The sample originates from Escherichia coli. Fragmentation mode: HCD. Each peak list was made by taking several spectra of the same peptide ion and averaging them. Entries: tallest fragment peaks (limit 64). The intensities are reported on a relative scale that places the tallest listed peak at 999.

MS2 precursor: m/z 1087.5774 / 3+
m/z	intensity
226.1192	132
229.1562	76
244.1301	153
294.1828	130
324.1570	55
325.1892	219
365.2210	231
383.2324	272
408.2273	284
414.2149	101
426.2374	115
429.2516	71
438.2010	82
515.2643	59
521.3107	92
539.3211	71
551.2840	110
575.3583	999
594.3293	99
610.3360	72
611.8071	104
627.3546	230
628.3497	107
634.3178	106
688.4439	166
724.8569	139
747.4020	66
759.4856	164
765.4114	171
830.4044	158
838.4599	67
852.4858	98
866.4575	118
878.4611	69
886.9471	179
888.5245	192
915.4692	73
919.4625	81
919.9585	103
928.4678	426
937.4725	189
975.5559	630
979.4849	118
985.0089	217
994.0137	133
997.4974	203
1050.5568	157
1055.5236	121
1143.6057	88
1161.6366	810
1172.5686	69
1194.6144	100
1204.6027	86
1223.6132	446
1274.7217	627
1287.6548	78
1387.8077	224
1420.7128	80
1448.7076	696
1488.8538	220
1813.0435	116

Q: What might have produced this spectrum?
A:
  YLHTLHTMGPAPEPNLTILWSEALPIAFK	very high

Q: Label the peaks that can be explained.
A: 575.3583 y5, 1161.6366 y10, 1448.7076 b13, 975.5559 y9, 1274.7217 y11, 928.4678 b17-H2O++, 365.2210 y3, 1387.8077 y12, 1488.8538 y13, 325.1892 int PNL, 985.0089 b18-H2O++, 997.4974 b8, 888.5245 y8, 937.4725 b17++, 886.9471 b16++, 765.4114 b6, 688.4439 y6, 759.4856 y7, 830.4044 b15++, 1050.5568 b19++, 724.8569 b13++, 994.0137 b18++, 226.1192 int GPA, 294.1828 y2, 866.4575 b7, 979.4849 b8-H2O, 1813.0435 y16, 426.2374 int PNLT, 551.2840 int PEPNL, 628.3497 b5, 611.8071 b11++, 414.2149 b3, 1143.6057 b20++, 1204.6027 b11-H2O, 438.2010 int PEPN, 1420.7128 a13, 610.3360 b5-H2O, 539.3211 int PNLTI, 429.2516 int PIAF, 838.4599 a7, 747.4020 b6-H2O, 515.2643 b4, 324.1570 int PEP

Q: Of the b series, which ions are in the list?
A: b3, b4, b5, b6, b7, b8, b11, b13, b15, b16, b17, b18, b19 and b20.

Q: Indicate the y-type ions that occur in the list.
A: y2, y3, y5, y6, y7, y8, y9, y10, y11, y12, y13 and y16.

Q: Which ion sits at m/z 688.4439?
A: m/z 688.4439 = y6; the last 6 residues (LPIAFK), charge 1+.